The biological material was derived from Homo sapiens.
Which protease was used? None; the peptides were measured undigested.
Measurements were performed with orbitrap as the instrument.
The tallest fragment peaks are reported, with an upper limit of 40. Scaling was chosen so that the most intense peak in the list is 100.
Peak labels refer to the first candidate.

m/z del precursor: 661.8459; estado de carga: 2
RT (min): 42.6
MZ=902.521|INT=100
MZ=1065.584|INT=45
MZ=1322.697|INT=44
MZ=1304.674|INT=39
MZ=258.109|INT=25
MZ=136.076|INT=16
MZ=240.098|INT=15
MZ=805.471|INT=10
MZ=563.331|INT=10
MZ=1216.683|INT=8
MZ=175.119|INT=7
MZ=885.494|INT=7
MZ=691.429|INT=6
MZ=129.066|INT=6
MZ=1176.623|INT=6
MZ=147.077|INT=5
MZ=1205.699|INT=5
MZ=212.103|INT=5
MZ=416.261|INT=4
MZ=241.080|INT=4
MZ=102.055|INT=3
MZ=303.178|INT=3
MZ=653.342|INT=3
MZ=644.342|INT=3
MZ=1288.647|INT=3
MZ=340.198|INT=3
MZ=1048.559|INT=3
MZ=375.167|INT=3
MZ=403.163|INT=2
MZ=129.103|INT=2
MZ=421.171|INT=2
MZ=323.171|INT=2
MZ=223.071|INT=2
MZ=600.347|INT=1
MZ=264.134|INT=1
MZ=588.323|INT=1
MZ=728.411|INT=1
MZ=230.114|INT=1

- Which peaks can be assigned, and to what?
  y1 +R = 175.119, y2 +Q = 303.178, y3 +I = 416.261, y4 +F = 563.331, y5 +K = 691.429, y6 +N = 805.471, y7 +P = 902.521, y8 +Y = 1065.584, b2 +EQ = 258.109, b3 +Y = 421.171, y7-NH3 = 885.494, y8-NH3 = 1048.559, y9-NH3 = 1176.623, b2-H2O = 240.098, b2-NH3 = 241.080, b3-H2O = 403.163, a1 = 102.055, a2 = 230.114, PN internal = 212.103, PNK internal = 340.198, YPN internal = 375.167, PNKFI internal = 600.347, PNKFIQ internal = 728.411, imm Y = 136.076

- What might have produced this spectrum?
  EQYPNKFIQR
Estimated confidence: secure, 99%

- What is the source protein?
  Cytosolic purine 5'-nucleotidase (NT5C2, P49902), residues 135 to 144.